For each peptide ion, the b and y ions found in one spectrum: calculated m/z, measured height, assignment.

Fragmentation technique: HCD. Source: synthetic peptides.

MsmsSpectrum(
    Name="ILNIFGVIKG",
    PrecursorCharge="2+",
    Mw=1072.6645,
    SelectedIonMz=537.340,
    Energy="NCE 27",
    mz=[204.134,227.175,317.218,341.218,416.287,424.255,454.302,473.308,480.797,601.371,620.377,733.461,757.461,847.504,870.545,960.588],
    intensity=[13,45,7,32,2,2,6,15,4,2,41,17,3,100,2,20],
    ann=["y2","b2","y3","b3","y4","y8^2","b4","y5","y9^2","b5","y6","y7","b7","y8","b8","y9"]
)

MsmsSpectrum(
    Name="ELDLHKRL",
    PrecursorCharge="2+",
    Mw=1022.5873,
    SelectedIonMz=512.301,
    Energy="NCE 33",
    mz=[132.102,243.134,277.182,288.203,333.724,358.161,391.238,416.298,446.754,447.780,471.245,553.357,608.304,666.441,736.399,781.468,892.500,894.552],
    intensity=[2,8,46,27,40,17,45,61,73,30,1,100,3,44,1,91,2,5],
    ann=["y1","b2","y4^2","y2","y5^2","b3","y6^2","y3","b7^2","y7^2","b4","y4","b5","y5","b6","y6","b7","y7"]
)

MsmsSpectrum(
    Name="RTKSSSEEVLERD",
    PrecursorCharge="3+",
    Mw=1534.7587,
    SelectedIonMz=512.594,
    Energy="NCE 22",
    mz=[134.045,237.145,258.156,266.640,280.661,290.146,316.174,324.177,386.251,388.698,419.188,453.220,502.754,532.273,559.296,560.315,623.817,631.341,760.384,776.390,905.432],
    intensity=[5,3,4,5,4,11,11,8,3,36,40,67,97,100,22,5,7,44,28,7,6],
    ann=["y1","b4^2","b2","y4^2","b5^2","y2","y5^2","b6^2","b3","b7^2","y3","b8^2","b9^2","y4","b10^2","b5","b11^2","y5","y6","b7","b8"]
)

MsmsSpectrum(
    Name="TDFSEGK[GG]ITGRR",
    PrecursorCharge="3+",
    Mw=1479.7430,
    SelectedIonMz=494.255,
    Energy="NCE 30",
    mz=[175.119,217.082,364.150,451.270,515.791,559.307,632.841,690.355],
    intensity=[2,15,1,14,15,58,100,32],
    ann=["y1","b2","b3","y7^2","y8^2","y9^2","y10^2","y11^2"]
)

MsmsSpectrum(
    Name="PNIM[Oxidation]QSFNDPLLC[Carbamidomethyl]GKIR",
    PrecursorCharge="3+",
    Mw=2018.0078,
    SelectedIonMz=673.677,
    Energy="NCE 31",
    mz=[175.119,212.103,288.203,317.179,325.187,373.721,416.298,430.263,472.222,473.319,478.789,536.303,593.324,600.281,633.350,666.858,687.313,710.374,746.434,774.404,834.381,847.921,859.518,904.463,948.424,956.571,961.485,1063.451,1071.598,1185.641,1273.588,1332.709,1419.741,1547.800],
    intensity=[20,51,8,10,21,12,3,5,26,34,100,8,5,22,100,7,18,8,95,6,8,9,29,5,8,78,4,35,11,11,3,3,4,1],
    ann=["y1","b2","y2","y5^2","b3","y6^2","y3","y7^2","b4","y4","y8^2","y9^2","y10^2","b5","y5","y11^2","b6","y12^2","y6","y13^2","b7","y14^2","y7","y15^2","b8","y8","y16^2","b9","y9","y10","b11","y11","y12","y13"]
)

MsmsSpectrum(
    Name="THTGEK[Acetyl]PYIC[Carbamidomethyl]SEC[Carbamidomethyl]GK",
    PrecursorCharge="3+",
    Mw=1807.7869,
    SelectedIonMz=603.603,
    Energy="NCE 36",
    mz=[147.113,204.134,239.114,340.162,348.669,364.165,370.639,397.183,493.208,526.226,557.239,580.240,696.331,740.270,793.384,853.354,956.447,1016.418,1113.470],
    intensity=[11,14,41,15,31,47,4,4,13,22,4,42,99,100,5,55,21,16,17],
    ann=["y1","y2","b2","b3","b6^2","y3","y6^2","b4","y4","b5","y9^2","y5","b6","y6","b7","y7","b8","y8","y9"]
)

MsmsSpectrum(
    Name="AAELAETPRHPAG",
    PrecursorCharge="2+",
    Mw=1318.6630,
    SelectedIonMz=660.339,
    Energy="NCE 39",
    mz=[143.081,147.076,244.129,272.124,368.198,381.188,385.208,432.720,456.245,468.238,524.780,537.289,585.288,634.342,735.390,864.432,935.469,939.489,1048.553,1076.548,1177.596],
    intensity=[100,1,47,92,3,10,13,1,5,3,5,6,2,66,45,52,93,10,42,7,9],
    ann=["b2","y2","y3","b3","y7^2","y4","b4","y8^2","b5","y9^2","y10^2","y5","b6","y6","y7","y8","y9","b9","y10","b10","y11"]
)

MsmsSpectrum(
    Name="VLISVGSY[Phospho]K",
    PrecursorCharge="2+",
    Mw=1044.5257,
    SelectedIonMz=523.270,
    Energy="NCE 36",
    mz=[147.113,213.160,326.244,390.142,413.276,477.174,534.196,633.264,720.296,833.380,946.465],
    intensity=[13,80,3,39,1,27,100,42,99,56,10],
    ann=["y1","b2","b3","y2","b4","y3","y4","y5","y6","y7","y8"]
)

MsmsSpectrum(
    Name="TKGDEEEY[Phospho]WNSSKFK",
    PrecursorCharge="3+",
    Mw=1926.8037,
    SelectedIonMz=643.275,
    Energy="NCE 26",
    mz=[147.113,230.150,294.181,298.674,355.695,402.198,448.735,509.308,516.682,531.241,570.250,596.340,609.721,634.771,660.284,666.743,699.292,710.259,710.383,763.814,789.326,821.327,849.838,891.356,896.462,1032.356,1218.435],
    intensity=[6,18,7,2,4,2,6,6,3,1,5,14,3,7,4,2,2,3,17,5,8,4,100,5,8,16,4],
    ann=["y1","b2","y2","y5^2","y6^2","b4","y7^2","y4","b8^2","b5","y8^2","y5","b9^2","y9^2","b6","b10^2","y10^2","b11^2","y6","y11^2","b7","y12^2","y13^2","b14^2","y7","b8","b9"]
)

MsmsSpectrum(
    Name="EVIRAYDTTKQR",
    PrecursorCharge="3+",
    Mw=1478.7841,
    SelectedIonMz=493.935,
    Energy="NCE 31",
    mz=[175.119,216.140,229.118,266.664,303.178,317.188,374.701,431.272,456.233,532.320,569.341,569.802,626.344,633.368,675.878,732.404,748.395,847.431,948.479],
    intensity=[14,8,9,19,42,72,11,66,7,53,8,22,100,24,27,11,20,46,9],
    ann=["y1","y3^2","b2","y4^2","y2","y5^2","y6^2","y3","y7^2","y4","b5","y9^2","y10^2","y5","y11^2","b6","y6","b7","b8"]
)